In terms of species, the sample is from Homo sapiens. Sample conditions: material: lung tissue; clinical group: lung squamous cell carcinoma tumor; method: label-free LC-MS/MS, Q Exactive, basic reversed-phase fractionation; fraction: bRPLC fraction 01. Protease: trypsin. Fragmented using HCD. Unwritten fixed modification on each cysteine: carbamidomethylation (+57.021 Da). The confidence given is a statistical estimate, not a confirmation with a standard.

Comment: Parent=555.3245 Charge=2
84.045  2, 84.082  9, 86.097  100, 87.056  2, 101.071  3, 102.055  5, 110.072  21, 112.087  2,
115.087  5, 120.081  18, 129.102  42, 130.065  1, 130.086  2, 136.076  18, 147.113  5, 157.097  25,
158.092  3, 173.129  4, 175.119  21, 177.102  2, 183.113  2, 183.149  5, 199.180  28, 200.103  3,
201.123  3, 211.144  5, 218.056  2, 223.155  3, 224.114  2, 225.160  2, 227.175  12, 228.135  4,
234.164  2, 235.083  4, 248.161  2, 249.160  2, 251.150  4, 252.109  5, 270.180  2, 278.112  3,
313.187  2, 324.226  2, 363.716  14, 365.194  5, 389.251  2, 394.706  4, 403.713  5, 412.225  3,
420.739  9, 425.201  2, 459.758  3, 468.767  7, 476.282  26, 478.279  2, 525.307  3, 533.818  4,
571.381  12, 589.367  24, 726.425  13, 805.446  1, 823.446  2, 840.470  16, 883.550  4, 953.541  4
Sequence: [+43.0058]-ILNHLSTLR
Confidence: near certain, 99%
Could also be: none close
Mods: carbamylation on the N-terminus | Calculated monoisotopic mass: 1108.6353 Da | Error: -0.8 ppm | Intensity explained: 67% | Bond coverage: 7 of 8 | Species: Homo sapiens | Residues the ladder does not order: T7-L8
What each peak is: 175.119 [y1] | 389.251 [y3] | 476.282 [y4] | 589.367 [y5] | 726.425 [y6] | 363.716 [y6²⁺] | 840.470 [y7] | 420.739 [y7²⁺] | 157.097 [b1] | 270.180 [b2] | 158.092 [y1-NH3] | 823.446 [y7-NH3] | 412.225 [y7-NH3²⁺] | 468.767 [y8-NH3²⁺] | 459.758 [b8-NH3²⁺] | 129.102 [a1] | 173.129 [internal LS-CO] | 183.113 [internal LS-H2O] | 201.123 [internal LS] | 223.155 [internal HL-CO] | 224.114 [internal NH-CO] | 228.135 [internal LN] | 251.150 [internal HL] | 252.109 [internal NH] | 365.194 [internal LNH] | 478.279 [internal LNHL] | 86.097 [imm(L/I)] | 87.056 [imm(N)] | 110.072 [imm(H)] | 112.087 [imm(R-NH3)]